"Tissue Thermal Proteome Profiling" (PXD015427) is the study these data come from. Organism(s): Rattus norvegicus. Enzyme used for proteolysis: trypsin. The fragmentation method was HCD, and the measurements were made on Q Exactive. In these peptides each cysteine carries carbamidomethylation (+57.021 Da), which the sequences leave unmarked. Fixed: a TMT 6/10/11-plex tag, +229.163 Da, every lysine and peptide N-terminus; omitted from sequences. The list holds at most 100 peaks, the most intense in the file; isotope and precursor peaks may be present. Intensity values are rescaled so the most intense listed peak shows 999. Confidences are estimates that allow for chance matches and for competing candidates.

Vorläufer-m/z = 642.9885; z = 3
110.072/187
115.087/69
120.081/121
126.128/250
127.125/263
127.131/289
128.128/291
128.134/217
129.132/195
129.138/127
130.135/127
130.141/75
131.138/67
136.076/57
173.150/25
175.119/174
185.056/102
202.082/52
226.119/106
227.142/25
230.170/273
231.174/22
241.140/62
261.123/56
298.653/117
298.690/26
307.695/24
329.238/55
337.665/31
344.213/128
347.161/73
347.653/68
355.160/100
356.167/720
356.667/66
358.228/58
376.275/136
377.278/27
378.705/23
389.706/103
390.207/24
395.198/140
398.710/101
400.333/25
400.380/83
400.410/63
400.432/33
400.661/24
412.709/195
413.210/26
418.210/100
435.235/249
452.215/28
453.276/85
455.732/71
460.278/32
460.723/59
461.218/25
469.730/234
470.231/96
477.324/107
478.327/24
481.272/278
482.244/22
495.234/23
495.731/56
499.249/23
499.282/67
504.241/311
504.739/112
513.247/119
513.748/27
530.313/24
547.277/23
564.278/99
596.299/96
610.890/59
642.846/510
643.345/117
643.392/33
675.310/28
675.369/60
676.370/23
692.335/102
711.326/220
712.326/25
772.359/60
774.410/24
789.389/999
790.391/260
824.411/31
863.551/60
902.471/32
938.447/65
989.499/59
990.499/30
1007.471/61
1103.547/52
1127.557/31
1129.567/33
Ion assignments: 789.39 y6; 356.17 b4++; 504.24 b7-H2O++; 128.13 tag reporter; 127.13 tag reporter; 481.27 b2; 230.17 tag ion; 127.13 tag reporter; 790.39 y6 isotope; 126.13 tag reporter; 435.24 y3; 469.73 b6++; 711.33 b4; 128.13 tag reporter; 129.13 tag reporter; 412.71 b5++; 110.07 imm. H; 175.12 y1; 395.20 y6++; 344.21 b1; 129.14 tag reporter; 130.14 tag reporter; 513.25 b7++; 298.65 b3++; 504.74 b7-H2O++ isotope; 226.12 int PQ; 692.34 y5; 418.21 y3-NH3; 355.16 int PQE; 564.28 y4; 596.30 b3; 470.23 b6++ isotope; 453.28 a2; 130.14 tag reporter; 347.16 b4-H2O++; 347.65 b4-NH3++; 131.14 tag reporter; 356.67 b4++ isotope; 938.45 b6; 241.14 b2++; 1007.47 b7-H2O; 772.36 y6-NH3; 989.50 y8; 460.72 b6-H2O++; 136.08 imm. Y; 261.12 int PY; 1103.55 y9; 202.08 int NS; 902.47 y7; 337.67 y5-H2O++; 824.41 b5; 990.50 y8 isotope; 675.31 y5-NH3; 452.22 int PQEP; 513.75 b7++ isotope; 413.21 b5++ isotope; 461.22 b6-NH3++; 712.33 b4 isotope; 231.17 tag ion isotope
Peptide: NHN(deam)DLNSLPQEPYR [near certain, 99%]
Formula: C80[13C]4H128N23[15N]O28
Error: +0.1 ppm
Share of listed intensity explained: 77%
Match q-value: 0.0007
Protein: Lysosomal alpha-glucosidase (Gaa, Q6P7A9)
Organism: Rattus norvegicus
Precursor neutral mass: 1925.944 Da